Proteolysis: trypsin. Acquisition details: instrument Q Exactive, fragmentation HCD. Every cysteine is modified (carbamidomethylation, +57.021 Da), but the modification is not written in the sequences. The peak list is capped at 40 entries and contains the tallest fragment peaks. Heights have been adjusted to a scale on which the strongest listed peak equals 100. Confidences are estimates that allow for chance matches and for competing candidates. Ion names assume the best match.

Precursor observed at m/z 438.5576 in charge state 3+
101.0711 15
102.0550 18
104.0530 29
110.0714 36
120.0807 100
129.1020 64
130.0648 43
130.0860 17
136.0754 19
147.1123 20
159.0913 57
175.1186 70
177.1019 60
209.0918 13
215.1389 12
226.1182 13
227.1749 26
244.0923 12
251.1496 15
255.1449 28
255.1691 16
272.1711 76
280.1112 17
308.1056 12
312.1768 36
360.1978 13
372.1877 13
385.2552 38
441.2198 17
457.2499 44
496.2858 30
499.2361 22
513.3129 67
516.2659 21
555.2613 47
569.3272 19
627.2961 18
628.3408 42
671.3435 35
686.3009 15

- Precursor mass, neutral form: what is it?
  1312.651 Da, which is the difference m/z − 1.00728 multiplied by 3.

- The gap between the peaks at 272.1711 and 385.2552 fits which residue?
  Difference 113.0841, in line with leucine or isoleucine (L/I) (residue mass 113.0841).

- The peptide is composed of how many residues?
  A total of 10 residues.

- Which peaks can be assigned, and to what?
  272.1711 [y2], 175.1186 [y1], 513.3129 [y4], 159.0913 [immonium W], 628.3408 [y5], 385.2552 [y3], 496.2858 [y4-NH3], 255.1449 [y2-NH3], 102.0550 [immonium E], 101.0711 [immonium Q], 226.1182 [b2-NH3], 372.1877 [b3]

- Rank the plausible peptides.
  {"NKEQWDQLPR": 0.99}

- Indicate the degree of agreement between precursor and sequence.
  -1.1 ppm, based on a calculated m/z of 438.5581.